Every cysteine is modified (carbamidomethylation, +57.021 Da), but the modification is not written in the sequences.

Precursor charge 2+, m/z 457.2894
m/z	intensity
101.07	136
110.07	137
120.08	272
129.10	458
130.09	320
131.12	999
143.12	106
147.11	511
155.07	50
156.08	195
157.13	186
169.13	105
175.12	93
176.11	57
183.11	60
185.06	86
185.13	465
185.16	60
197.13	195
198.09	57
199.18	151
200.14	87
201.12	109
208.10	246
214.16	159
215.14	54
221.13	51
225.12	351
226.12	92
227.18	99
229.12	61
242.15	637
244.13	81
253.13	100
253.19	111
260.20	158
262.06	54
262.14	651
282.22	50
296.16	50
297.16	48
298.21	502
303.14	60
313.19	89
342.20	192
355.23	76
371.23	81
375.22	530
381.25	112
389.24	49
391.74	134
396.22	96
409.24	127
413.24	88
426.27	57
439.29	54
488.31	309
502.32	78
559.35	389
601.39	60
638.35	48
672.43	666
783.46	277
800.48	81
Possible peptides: {"LQLALLDK": "99%"}
Formula: C42H76N10O12; Calculated monoisotopic mass: 912.5644 Da; Matched intensity: 65%; Bond coverage: 7 of 7; Protein: Argininosuccinate lyase (argH, A0A177MZ97); Residues the ladder does not order: none
Peak annotations:
101.07	136	immonium Q
110.07	137	unknown
120.08	272	unknown
129.10	458	y1-H2O
130.09	320	y1-NH3
131.12	999	unknown
143.12	106	unknown
147.11	511	y1
155.07	50	unknown
156.08	195	unknown
157.13	186	internal LA-CO
169.13	105	unknown
175.12	93	unknown
176.11	57	unknown
183.11	60	unknown
185.06	86	unknown
185.13	465	internal LA
185.16	60	unknown
197.13	195	unknown
198.09	57	unknown
199.18	151	internal LL-CO
200.14	87	unknown
201.12	109	internal LD-CO
208.10	246	unknown
214.16	159	a2
215.14	54	unknown
221.13	51	unknown
225.12	351	b2-NH3
226.12	92	unknown
227.18	99	internal LL
229.12	61	internal LD
242.15	637	b2
244.13	81	y2-H2O
253.13	100	unknown
253.19	111	unknown
260.20	158	unknown
262.06	54	unknown
262.14	651	y2
282.22	50	unknown
296.16	50	unknown
297.16	48	unknown
298.21	502	internal LAL
303.14	60	unknown
313.19	89	internal QLA
342.20	192	internal LLD
355.23	76	b3
371.23	81	unknown
375.22	530	y3
381.25	112	unknown
389.24	49	unknown
391.74	134	y7-H2O(2+)
396.22	96	unknown
409.24	127	b4-NH3
413.24	88	internal ALLD
426.27	57	b4
439.29	54	unknown
488.31	309	y4
502.32	78	unknown
559.35	389	y5
601.39	60	unknown
638.35	48	unknown
672.43	666	y6
783.46	277	y7-NH3
800.48	81	y7

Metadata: Species of origin: Methylomonas sp. Cell lysate proteins (100 µg) in TEAB reduced with DTT, alkylated with IAA, trypsin-digested, desalted on Oasis HLB; nanoLC on PepMap C18 50 cm, 130 min gradient; Q Exactive Plus positive mode, data-dependent top 12. Conditions of this sample: strain: DH-1; material: cells; medium: nitrate mineral salts medium with 20% methane. Protease: trypsin. Spectra were acquired by HCD fragmentation; the instrument was Q Exactive Plus.